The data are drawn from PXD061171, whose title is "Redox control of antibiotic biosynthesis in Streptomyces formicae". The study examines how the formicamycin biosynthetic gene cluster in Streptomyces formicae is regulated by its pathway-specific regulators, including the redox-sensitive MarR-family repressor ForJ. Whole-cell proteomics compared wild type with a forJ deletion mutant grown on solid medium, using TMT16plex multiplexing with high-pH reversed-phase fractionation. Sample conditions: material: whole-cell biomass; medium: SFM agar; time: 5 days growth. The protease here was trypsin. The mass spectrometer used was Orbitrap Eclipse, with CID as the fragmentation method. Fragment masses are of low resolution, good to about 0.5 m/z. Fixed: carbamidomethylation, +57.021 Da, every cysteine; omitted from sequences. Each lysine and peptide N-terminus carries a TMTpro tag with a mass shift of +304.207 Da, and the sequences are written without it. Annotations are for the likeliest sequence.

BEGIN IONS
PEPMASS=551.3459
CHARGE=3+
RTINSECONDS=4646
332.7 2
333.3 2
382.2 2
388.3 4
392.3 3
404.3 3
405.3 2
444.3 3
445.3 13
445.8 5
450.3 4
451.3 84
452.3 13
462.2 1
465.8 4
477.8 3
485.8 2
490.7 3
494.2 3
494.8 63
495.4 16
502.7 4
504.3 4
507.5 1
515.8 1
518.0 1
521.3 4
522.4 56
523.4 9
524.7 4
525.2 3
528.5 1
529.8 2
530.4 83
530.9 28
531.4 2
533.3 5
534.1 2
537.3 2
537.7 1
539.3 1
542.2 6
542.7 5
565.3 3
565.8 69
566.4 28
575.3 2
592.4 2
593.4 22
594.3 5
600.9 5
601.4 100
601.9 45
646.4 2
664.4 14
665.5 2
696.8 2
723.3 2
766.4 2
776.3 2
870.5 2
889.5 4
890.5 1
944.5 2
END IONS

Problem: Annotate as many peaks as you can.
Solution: 601.4 is b(10)^2; 451.3 is y(1); 530.4 is b(8)^2; 565.8 is b(9)^2; 494.8 is b(7)^2; 522.4 is y(2); 593.4 is y(3); 664.4 is y(4); 445.3 is b(6)^2; 452.3 is y(1) iso1; 523.4 is y(2) iso1; 594.3 is y(3) iso1; 889.5 is b(6); 504.3 is y(2)-18; 521.3 is b(8)-18^2; 665.5 is y(4) iso1; 332.7 is y(4)^2; 575.3 is y(3)-18; 890.5 is b(6) iso1

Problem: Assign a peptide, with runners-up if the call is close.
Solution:
1. LATADLVAAAK (0.99)

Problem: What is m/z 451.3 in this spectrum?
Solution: That peak, m/z 451.3, is y(1): the last residue (K), charge 1+.

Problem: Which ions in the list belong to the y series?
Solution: y1, y2, y3 and y4.

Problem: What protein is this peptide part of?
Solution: chorismate mutase (KY5_7676, A0A291QMI0), residues 64 to 74.